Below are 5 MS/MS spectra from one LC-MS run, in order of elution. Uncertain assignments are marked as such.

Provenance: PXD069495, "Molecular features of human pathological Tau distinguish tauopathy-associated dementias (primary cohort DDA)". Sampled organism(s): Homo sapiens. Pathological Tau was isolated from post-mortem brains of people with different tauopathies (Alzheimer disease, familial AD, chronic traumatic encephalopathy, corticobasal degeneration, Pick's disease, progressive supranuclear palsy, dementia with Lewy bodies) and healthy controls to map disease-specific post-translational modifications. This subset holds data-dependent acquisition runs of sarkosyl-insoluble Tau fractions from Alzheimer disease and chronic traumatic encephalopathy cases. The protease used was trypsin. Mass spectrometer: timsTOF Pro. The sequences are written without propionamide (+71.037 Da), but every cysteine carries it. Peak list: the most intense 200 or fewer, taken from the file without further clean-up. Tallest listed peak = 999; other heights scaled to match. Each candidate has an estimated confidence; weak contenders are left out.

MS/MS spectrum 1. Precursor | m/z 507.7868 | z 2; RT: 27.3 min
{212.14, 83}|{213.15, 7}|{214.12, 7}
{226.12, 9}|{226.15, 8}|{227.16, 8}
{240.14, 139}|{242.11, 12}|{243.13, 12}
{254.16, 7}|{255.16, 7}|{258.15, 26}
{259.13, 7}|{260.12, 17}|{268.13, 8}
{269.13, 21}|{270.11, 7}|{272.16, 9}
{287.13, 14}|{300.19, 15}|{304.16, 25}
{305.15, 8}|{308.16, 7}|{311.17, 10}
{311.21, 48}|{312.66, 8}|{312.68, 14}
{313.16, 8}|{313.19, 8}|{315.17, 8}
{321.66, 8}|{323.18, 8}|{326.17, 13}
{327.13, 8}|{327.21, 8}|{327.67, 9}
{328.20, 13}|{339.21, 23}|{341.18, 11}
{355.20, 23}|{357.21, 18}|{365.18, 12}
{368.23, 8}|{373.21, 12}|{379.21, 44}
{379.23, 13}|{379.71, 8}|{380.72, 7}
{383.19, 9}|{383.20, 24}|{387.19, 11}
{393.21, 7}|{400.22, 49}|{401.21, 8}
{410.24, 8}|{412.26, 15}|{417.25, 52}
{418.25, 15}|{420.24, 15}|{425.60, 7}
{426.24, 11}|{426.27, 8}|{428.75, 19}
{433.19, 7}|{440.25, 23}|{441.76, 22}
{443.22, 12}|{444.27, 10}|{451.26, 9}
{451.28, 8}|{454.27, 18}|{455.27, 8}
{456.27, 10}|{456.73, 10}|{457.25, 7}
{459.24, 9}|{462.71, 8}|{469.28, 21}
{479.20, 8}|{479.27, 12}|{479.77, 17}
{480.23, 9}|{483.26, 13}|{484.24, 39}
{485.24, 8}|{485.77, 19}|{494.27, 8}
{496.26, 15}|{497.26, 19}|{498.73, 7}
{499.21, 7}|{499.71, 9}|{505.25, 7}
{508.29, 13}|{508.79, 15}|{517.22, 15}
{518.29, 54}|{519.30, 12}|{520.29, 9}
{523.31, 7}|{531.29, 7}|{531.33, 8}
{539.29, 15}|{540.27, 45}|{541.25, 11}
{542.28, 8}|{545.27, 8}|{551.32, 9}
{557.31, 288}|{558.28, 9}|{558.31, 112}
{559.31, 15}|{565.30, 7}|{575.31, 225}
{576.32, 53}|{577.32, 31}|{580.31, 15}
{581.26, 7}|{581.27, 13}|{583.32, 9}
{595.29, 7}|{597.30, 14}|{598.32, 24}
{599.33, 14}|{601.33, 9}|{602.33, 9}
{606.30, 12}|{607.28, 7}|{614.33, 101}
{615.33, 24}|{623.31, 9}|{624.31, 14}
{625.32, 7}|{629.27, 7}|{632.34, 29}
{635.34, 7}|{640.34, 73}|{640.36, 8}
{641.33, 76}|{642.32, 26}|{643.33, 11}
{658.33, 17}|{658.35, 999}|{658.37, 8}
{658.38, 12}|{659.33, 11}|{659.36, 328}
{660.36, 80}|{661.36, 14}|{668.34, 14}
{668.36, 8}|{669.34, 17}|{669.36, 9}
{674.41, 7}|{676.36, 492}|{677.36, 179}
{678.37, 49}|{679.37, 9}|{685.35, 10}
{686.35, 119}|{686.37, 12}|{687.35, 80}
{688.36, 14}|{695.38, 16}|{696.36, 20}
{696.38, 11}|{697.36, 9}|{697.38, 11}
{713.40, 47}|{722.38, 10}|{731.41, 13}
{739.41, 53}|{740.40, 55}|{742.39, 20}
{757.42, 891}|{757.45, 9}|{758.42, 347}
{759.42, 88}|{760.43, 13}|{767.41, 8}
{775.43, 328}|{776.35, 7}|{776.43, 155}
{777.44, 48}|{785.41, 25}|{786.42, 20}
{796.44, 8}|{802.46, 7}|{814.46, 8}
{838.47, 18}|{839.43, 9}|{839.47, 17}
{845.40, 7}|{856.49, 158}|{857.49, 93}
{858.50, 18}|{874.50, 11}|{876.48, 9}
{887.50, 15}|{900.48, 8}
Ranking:
- GTVVT[-18.0106]GTLER - medium, 70%
- GTVVTGT[-18.0106]LER - very low, 15%
From protein: Elongation factor Tu, mitochondrial (TUFM, P49411); Organism: Homo sapiens; Observed mass: 1013.559 Da
Annotation under the best match: [(240.14, "b3-H2O"), (242.11, "int(T[-18.0106]GT)"), (243.13, "int(LE)"), (258.15, "b3"), (287.13, "y2-NH3"), (300.19, "int(TVV)"), (304.16, "y2"), (339.21, "b4-H2O"), (341.18, "int(VT[-18.0106]GT)"), (357.21, "b4"), (379.21, "y7²⁺"), (400.22, "y3-NH3"), (417.25, "y3"), (428.75, "y8²⁺"), (440.25, "b5"), (479.27, "y9²⁺"), (518.29, "y4"), (519.30, "y4 M+1"), (557.31, "y5-H2O"), (558.31, "y5-H2O M+1"), (559.31, "y5-H2O M+2"), (575.31, "y5"), (576.32, "y5 M+1"), (577.32, "y5 M+2"), (580.31, "b7-H2O"), (598.32, "b7"), (599.33, "b7 M+1"), (640.34, "y6-H2O"), (641.33, "y6-NH3"), (658.35, "y6"), (739.41, "y7-H2O"), (740.40, "y7-NH3"), (757.42, "y7"), (758.42, "y7 M+1"), (759.42, "y7 M+2"), (760.43, "y7 M+3"), (838.47, "y8-H2O"), (856.49, "y8"), (857.49, "y8 M+1"), (858.50, "y8 M+2")]

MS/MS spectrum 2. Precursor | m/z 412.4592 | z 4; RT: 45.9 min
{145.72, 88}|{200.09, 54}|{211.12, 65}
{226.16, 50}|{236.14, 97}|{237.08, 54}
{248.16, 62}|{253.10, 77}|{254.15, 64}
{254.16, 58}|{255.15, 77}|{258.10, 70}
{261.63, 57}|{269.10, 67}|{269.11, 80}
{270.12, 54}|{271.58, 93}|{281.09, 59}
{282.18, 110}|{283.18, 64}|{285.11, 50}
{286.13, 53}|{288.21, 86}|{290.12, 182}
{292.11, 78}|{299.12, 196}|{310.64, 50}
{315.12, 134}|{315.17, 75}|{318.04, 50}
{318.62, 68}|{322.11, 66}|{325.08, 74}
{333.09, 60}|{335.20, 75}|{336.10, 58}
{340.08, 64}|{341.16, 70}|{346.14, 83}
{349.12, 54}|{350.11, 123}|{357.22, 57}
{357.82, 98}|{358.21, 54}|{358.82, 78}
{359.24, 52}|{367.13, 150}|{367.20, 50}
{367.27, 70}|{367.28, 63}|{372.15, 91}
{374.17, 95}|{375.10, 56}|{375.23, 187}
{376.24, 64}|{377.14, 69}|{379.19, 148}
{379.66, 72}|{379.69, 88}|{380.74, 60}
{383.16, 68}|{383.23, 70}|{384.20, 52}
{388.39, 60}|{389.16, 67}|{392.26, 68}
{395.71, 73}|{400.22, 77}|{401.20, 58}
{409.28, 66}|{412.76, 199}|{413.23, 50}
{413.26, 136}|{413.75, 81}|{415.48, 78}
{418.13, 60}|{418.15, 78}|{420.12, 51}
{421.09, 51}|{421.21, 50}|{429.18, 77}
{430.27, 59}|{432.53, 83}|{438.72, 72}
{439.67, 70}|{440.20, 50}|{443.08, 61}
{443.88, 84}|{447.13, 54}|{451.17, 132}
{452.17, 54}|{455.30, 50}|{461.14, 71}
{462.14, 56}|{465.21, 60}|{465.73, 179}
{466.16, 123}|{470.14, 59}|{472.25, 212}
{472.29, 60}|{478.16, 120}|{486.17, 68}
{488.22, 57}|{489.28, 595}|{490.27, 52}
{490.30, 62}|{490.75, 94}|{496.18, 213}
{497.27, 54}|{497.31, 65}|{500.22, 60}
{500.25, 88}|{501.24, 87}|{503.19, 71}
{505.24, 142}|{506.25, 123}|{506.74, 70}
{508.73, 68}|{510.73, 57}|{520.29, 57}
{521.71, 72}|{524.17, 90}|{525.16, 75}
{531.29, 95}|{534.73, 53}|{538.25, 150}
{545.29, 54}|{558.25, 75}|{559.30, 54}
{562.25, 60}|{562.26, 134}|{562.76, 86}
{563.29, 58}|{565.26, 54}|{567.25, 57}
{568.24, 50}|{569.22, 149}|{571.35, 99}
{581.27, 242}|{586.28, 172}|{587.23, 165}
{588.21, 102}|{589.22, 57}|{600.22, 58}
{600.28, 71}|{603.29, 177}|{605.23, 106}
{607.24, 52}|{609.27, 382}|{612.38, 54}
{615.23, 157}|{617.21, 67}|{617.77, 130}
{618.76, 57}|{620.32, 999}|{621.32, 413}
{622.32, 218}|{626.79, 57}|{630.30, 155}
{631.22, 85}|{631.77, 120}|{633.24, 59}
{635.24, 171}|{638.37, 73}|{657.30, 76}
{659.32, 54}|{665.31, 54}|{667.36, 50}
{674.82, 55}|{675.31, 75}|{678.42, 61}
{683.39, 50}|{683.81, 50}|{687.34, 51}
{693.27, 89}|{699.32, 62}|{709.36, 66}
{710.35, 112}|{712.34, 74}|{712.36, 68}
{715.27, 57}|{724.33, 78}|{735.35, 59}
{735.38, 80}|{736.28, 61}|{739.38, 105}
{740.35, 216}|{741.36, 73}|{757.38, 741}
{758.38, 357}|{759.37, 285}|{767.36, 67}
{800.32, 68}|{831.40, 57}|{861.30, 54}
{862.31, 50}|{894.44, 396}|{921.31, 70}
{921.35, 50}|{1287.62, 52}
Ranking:
- PALIENDHHMNSIR - high, 99%
Modified residues: none; Elemental formula: C69H111N23O22S; Calculated monoisotopic mass: 1645.7995 Da; Precursor error: +5.0 ppm; Bonds covered: 10 of 13; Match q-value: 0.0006; From protein: Glycogen debranching enzyme (AGL, P35573); Organism: Homo sapiens; Observed mass: 1645.808 Da; Residues the ladder does not order: P1-L3, I13-R14
Annotation: [(236.14, "y4-H2O²⁺"), (282.18, "b3"), (288.21, "y2"), (315.17, "int(NSI)"), (357.22, "y3-H2O"), (358.21, "y3-NH3"), (367.13, "int(NDH)"), (375.23, "y3"), (379.19, "y6²⁺"), (379.69, "y6²⁺ M+1"), (438.72, "y7-H2O²⁺"), (472.25, "y4-NH3"), (489.28, "y4"), (505.24, "y8²⁺"), (562.26, "y9²⁺"), (562.76, "y9²⁺ M+1"), (603.29, "y5-NH3"), (617.77, "y10-H2O²⁺"), (620.32, "y5"), (621.32, "y5 M+1"), (626.79, "y10²⁺"), (674.82, "y11-NH3²⁺"), (675.31, "y11-NH3²⁺ M+1"), (735.38, "b7-H2O"), (739.38, "y6-H2O"), (740.35, "y6-NH3"), (757.38, "y6"), (758.38, "y6 M+1"), (894.44, "y7")]

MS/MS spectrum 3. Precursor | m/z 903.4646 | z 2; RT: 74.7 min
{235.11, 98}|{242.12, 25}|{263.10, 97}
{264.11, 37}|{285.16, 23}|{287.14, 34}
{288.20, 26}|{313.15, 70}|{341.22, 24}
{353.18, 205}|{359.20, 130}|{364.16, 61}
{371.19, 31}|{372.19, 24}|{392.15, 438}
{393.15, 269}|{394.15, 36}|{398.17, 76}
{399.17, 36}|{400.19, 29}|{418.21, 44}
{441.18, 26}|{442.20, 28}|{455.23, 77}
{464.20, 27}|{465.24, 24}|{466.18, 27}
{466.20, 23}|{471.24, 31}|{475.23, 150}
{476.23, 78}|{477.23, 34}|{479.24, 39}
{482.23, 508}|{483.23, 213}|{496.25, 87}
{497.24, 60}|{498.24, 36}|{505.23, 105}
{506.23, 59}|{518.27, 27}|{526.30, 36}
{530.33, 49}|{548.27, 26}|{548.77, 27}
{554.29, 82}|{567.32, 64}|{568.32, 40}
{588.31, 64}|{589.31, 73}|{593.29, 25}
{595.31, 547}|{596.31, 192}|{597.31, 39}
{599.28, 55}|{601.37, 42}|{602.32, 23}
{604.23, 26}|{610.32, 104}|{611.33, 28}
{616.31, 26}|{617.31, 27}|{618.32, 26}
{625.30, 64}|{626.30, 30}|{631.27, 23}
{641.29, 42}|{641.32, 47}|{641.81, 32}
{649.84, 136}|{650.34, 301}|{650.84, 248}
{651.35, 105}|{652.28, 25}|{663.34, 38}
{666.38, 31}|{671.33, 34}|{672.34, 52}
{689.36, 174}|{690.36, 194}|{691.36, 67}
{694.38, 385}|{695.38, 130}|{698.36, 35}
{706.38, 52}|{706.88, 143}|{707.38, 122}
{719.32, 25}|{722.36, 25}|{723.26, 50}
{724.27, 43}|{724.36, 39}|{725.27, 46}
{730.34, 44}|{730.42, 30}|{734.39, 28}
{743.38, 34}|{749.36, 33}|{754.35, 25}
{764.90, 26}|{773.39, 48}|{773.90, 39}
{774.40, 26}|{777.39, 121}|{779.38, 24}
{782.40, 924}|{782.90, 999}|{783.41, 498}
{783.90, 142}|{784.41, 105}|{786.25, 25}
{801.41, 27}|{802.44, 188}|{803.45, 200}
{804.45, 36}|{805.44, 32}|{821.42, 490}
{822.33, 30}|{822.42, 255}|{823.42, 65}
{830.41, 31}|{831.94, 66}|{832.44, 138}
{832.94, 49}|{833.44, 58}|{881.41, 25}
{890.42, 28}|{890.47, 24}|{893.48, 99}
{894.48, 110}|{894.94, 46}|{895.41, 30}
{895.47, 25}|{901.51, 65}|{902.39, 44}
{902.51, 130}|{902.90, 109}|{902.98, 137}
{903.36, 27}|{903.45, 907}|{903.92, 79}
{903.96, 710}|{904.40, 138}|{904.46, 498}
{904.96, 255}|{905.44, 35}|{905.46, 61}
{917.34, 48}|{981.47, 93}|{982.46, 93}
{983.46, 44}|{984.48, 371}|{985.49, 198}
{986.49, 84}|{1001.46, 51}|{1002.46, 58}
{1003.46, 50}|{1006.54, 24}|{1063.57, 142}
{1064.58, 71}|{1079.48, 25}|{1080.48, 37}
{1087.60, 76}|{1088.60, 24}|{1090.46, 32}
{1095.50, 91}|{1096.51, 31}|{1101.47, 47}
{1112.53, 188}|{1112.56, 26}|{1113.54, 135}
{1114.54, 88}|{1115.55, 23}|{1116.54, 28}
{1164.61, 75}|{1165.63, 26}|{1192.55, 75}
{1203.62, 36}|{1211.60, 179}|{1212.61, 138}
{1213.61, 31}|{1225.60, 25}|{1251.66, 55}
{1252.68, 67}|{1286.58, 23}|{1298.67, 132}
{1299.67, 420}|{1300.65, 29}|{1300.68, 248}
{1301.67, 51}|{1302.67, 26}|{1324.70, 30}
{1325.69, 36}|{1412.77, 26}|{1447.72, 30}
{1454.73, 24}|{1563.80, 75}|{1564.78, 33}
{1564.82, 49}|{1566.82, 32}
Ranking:
- ELQE[-18.0106]LVQYPVEHPDK - fairly high, 85%
Modified residues: dehydration on E4; Elemental formula: C82H124N20O26; Calculated monoisotopic mass: 1804.8996 Da; Precursor error: +8.3 ppm; Bonds covered: 12 of 14; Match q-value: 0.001; From protein: Transitional endoplasmic reticulum ATPase (VCP, P55072); Organism: Homo sapiens; Observed mass: 1804.915 Da; Residues the ladder does not order: E1-L2, P13-D14
Annotation: [(341.22, "int(LVQ)"), (353.18, "b3-H2O"), (359.20, "y3"), (371.19, "b3"), (482.23, "b4"), (483.23, "b4 M+1"), (496.25, "y4"), (567.32, "a5"), (568.32, "a5 M+1"), (595.31, "b5"), (596.31, "b5 M+1"), (597.31, "b5 M+2"), (625.30, "y5"), (626.30, "y5 M+1"), (666.38, "a6"), (694.38, "b6"), (695.38, "b6 M+1"), (724.36, "y6"), (773.39, "y13-H2O²⁺"), (773.90, "y13-H2O²⁺ M+1"), (774.40, "y13-H2O²⁺ M+2"), (782.40, "y13²⁺"), (782.90, "y13²⁺ M+1"), (783.41, "y13²⁺ M+2"), (783.90, "y13²⁺ M+3"), (821.42, "y7"), (822.42, "y7 M+1"), (823.42, "y7 M+2"), (830.41, "b14²⁺"), (894.94, "precursor-NH3²⁺"), (903.45, "precursor²⁺"), (903.96, "precursor²⁺ M+1"), (904.46, "precursor²⁺ M+2"), (904.96, "precursor²⁺ M+3"), (984.48, "y8"), (985.49, "y8 M+1"), (986.49, "y8 M+2"), (1095.50, "y9-NH3"), (1096.51, "y9-NH3 M+1"), (1112.53, "y9"), (1113.54, "y9 M+1"), (1114.54, "y9 M+2"), (1115.55, "y9 M+3"), (1211.60, "y10"), (1212.61, "y10 M+1"), (1213.61, "y10 M+2"), (1324.70, "y11"), (1447.72, "b12")]

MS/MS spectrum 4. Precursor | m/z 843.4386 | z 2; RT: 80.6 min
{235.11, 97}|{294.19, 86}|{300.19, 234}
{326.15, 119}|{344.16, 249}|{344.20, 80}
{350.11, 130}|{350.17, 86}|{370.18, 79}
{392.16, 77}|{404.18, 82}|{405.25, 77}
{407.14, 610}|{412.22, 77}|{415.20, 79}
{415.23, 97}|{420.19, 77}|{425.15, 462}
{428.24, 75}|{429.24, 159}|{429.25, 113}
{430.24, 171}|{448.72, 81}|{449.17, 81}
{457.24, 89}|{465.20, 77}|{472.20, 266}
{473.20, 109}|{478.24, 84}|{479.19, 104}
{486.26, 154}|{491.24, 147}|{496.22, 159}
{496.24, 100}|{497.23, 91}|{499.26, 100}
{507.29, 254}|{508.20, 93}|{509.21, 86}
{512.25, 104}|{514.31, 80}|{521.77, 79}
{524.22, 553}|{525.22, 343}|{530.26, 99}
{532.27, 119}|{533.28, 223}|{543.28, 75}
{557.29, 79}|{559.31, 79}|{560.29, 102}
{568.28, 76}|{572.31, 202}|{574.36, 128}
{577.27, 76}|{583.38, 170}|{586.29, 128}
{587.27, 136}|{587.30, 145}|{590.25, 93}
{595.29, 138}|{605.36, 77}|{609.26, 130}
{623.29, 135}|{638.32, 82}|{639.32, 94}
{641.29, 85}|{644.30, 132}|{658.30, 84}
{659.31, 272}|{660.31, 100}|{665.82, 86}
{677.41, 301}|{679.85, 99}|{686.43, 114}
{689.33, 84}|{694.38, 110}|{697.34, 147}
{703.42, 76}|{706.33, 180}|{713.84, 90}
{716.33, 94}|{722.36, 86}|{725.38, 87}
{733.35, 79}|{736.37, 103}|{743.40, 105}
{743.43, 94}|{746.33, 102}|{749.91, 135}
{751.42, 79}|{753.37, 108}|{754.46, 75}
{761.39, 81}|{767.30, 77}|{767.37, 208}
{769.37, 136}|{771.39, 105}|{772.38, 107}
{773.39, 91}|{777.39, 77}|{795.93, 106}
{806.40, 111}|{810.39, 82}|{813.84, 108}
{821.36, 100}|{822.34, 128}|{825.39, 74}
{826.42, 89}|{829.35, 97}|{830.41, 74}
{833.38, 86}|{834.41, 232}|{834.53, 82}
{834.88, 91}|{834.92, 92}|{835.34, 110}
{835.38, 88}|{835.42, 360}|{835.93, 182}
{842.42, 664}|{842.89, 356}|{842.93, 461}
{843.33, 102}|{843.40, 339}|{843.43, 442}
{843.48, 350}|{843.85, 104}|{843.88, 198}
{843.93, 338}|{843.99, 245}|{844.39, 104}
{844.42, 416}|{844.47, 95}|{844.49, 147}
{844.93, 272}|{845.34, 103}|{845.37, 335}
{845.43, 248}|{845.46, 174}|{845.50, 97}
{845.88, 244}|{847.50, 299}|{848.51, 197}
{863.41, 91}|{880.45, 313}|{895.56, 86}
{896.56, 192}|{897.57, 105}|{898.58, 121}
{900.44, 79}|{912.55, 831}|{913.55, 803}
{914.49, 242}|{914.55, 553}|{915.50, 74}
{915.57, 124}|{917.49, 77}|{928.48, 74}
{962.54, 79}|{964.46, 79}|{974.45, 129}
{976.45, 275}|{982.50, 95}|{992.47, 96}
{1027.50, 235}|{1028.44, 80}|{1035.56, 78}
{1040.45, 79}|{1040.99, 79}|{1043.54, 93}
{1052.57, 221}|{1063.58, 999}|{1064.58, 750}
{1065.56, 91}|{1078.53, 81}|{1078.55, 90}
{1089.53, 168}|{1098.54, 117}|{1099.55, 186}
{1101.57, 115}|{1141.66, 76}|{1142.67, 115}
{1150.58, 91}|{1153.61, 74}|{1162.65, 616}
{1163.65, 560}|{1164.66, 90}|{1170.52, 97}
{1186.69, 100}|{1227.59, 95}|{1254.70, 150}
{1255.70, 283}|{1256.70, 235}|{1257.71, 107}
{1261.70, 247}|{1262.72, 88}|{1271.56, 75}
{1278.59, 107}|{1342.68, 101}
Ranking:
- CSYVVTN[+0.9840]GLGINVFK - fairly high, 85%
Modified residues: deamidation on N7; Elemental formula: C76H120N18O23S; Calculated monoisotopic mass: 1684.8494 Da; Precursor error: +7.8 ppm; Bonds covered: 8 of 14; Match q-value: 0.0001; From protein: Nicotinamide phosphoribosyltransferase (NAMPT, P43490); Organism: Homo sapiens; Observed mass: 1684.863 Da; Residues the ladder does not order: C1-Y3, G8-L9, G10-I11, N12-V13, F14-K15
Annotation: [(294.19, "y2"), (300.19, "int(VVT)"), (350.17, "int(SYV)"), (407.14, "b3-H2O"), (425.15, "b3"), (507.29, "y4"), (524.22, "b4"), (525.22, "b4 M+1"), (595.29, "a5"), (623.29, "b5"), (677.41, "y6"), (706.33, "b6-H2O"), (821.36, "b7-H2O"), (822.34, "b7-NH3"), (834.92, "precursor-NH3²⁺"), (843.43, "precursor²⁺"), (847.50, "y8"), (848.51, "y8 M+1"), (962.54, "y9"), (1063.58, "y10"), (1064.58, "y10 M+1"), (1162.65, "y11"), (1163.65, "y11 M+1"), (1164.66, "y11 M+2"), (1261.70, "y12")]

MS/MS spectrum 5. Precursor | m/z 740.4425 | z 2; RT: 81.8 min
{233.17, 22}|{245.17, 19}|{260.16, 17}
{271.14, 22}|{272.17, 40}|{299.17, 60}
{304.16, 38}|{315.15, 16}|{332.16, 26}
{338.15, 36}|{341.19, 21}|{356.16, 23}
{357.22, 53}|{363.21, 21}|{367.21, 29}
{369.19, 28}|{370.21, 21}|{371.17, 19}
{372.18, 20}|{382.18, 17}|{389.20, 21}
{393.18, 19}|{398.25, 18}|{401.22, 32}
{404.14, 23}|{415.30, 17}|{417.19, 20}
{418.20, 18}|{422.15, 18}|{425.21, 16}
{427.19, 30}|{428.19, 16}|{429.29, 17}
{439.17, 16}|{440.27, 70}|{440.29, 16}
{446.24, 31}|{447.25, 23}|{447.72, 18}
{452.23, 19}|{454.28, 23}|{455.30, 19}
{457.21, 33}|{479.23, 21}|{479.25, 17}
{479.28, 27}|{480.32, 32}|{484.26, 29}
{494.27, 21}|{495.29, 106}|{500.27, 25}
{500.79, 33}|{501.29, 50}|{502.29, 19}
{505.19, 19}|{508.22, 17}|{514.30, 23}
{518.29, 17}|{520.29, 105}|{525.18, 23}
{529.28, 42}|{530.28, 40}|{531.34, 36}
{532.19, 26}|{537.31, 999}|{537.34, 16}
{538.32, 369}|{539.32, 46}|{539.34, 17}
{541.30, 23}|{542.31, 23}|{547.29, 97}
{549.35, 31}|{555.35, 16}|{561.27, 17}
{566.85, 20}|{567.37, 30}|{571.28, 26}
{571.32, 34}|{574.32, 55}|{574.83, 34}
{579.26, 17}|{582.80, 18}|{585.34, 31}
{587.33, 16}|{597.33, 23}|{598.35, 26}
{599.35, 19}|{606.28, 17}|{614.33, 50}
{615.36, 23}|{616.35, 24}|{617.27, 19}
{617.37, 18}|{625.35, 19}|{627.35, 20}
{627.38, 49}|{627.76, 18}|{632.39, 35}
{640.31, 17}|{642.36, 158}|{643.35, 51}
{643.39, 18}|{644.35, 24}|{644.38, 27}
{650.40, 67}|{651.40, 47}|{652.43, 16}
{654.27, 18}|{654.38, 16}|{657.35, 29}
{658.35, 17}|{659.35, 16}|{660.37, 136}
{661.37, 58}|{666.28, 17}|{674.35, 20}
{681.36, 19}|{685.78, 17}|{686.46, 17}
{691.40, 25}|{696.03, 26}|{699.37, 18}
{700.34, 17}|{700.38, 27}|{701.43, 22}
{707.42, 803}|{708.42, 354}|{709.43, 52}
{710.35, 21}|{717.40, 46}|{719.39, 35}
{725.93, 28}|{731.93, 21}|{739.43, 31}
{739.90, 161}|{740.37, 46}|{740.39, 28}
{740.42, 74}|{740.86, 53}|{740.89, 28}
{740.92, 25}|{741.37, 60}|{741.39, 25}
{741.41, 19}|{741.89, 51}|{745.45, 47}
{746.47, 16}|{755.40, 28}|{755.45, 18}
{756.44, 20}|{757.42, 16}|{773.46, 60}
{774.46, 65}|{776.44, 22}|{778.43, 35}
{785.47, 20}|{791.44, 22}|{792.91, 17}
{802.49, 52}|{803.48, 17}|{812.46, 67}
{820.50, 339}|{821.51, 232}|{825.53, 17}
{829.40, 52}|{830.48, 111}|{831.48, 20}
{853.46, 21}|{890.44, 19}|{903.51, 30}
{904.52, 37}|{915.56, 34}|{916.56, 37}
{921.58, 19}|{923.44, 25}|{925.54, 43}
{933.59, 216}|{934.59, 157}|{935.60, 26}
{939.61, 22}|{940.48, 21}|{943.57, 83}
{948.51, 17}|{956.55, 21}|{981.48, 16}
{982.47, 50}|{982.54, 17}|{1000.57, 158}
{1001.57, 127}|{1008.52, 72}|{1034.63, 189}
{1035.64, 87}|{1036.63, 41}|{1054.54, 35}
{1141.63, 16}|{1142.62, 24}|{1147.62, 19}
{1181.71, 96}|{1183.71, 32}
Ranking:
- LGQFTLIGIPPAPR - high, 99%
Modified residues: none; Elemental formula: C70H114N18O17; Calculated monoisotopic mass: 1478.8609 Da; Precursor error: +6.4 ppm; Bonds covered: 9 of 13; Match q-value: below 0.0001; From protein: Stress-70 protein, mitochondrial (HSPA9, P38646); Organism: Homo sapiens; Observed mass: 1478.870 Da; Residues the ladder does not order: L1-Q3, P11-A12, P13-R14
Annotation: [(272.17, "y2"), (299.17, "b3"), (440.27, "y4"), (446.24, "b4"), (520.29, "y5-NH3"), (529.28, "b5-H2O"), (537.31, "y5"), (538.32, "y5 M+1"), (547.29, "b5"), (642.36, "b6-H2O"), (643.35, "b6-NH3"), (650.40, "y6"), (651.40, "y6 M+1"), (660.37, "b6"), (661.37, "b6 M+1"), (707.42, "y7"), (708.42, "y7 M+1"), (709.43, "y7 M+2"), (731.93, "precursor-NH3²⁺"), (755.45, "b7-H2O"), (756.44, "b7-NH3"), (773.46, "b7"), (812.46, "b8-H2O"), (820.50, "y8"), (830.48, "b8"), (915.56, "a9"), (916.56, "y9-NH3"), (925.54, "b9-H2O"), (933.59, "y9"), (934.59, "y9 M+1"), (943.57, "b9"), (1034.63, "y10"), (1035.64, "y10 M+1"), (1181.71, "y11")]